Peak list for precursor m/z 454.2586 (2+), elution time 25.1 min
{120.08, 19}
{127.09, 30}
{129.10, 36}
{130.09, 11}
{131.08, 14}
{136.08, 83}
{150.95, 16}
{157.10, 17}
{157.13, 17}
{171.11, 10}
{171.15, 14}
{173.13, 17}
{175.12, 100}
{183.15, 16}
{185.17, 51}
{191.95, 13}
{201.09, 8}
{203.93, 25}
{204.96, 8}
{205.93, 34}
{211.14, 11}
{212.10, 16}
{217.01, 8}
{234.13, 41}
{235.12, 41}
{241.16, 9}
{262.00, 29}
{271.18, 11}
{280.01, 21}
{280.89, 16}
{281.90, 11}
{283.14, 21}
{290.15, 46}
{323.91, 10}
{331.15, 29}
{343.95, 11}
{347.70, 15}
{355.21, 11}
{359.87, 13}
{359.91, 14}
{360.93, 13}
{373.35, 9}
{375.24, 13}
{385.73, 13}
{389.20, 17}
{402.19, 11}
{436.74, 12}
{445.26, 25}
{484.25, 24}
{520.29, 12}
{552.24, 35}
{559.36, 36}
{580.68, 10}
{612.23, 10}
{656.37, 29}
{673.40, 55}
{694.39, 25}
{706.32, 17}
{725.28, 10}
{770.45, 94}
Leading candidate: HPNALSLR
ID confidence: 95%
PTMs: none
Chemical formula: C39H66N14O11
Calculated mass: 906.5035 Da
Error: -1.0 ppm
Bonds covered: 5 of 7
Species: Salpingoeca rosetta
Precursor neutral mass: 906.503 Da
Peak assignments: 175.12 is y1; 375.24 is y3; 559.36 is y5; 673.40 is y6; 770.45 is y7; 385.73 is y7++; 235.12 is b2; 271.18 is y2-NH3; 656.37 is y6-NH3; 331.15 is b3-H2O; 402.19 is b4-H2O; 445.26 is precursor-H2O++; 283.14 is int. PNA

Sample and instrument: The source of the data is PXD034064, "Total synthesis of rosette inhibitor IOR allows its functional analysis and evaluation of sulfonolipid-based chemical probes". For digestion, trypsin was used.